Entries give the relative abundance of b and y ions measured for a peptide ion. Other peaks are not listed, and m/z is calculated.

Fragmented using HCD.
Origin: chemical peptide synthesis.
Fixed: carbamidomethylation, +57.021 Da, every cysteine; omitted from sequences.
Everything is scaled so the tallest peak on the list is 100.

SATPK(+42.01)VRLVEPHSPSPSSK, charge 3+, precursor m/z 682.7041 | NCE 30
(147.113,9) [y1],
(159.076,32) [b2],
(234.145,6) [y2],
(260.124,15) [b3],
(413.706,4) [y8++],
(418.230,12) [y4],
(462.233,32) [y9++],
(505.262,1) [y5],
(576.288,1) [y11++],
(602.314,27) [y6],
(679.383,5) [b12++],
(689.346,22) [y7],
(722.899,6) [b13++],
(760.415,4) [y14++],
(826.405,4) [y8],
(845.468,4) [y15++],
(893.994,100) [y16++],
(923.458,15) [y9],
(944.518,25) [y17++],
(1052.501,2) [y10],
(1123.647,20) [b10]

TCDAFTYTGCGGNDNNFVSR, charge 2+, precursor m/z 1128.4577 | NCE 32
(175.119,11) [y1],
(262.086,21) [b2],
(262.151,28) [y2],
(361.219,15) [y3],
(377.113,48) [b3],
(448.150,35) [b4],
(508.288,11) [y4],
(595.218,10) [b5],
(622.331,10) [y5],
(696.266,5) [b6],
(736.374,39) [y6],
(851.401,7) [y7],
(859.329,3) [b7],
(965.444,6) [y8],
(1022.465,14) [y9],
(1079.486,44) [y10],
(1239.517,22) [y11],
(1296.539,88) [y12],
(1397.586,100) [y13],
(1560.650,66) [y14],
(1661.697,65) [y15],
(1808.766,19) [y16],
(1879.803,6) [y17],
(1994.830,3) [y18]

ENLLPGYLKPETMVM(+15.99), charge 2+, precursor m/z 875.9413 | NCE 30
(166.053,17) [y1],
(244.093,68) [b2],
(265.122,12) [y2],
(357.177,100) [b3],
(396.162,2) [y3],
(470.261,8) [b4],
(497.210,1) [y4],
(641.315,8) [y11++],
(723.305,24) [y6],
(787.398,4) [b7],
(851.400,8) [y7],
(900.483,2) [b8],
(964.484,4) [y8],
(1127.547,2) [y9],
(1184.569,4) [y10],
(1281.622,61) [y11],
(1394.706,2) [y12]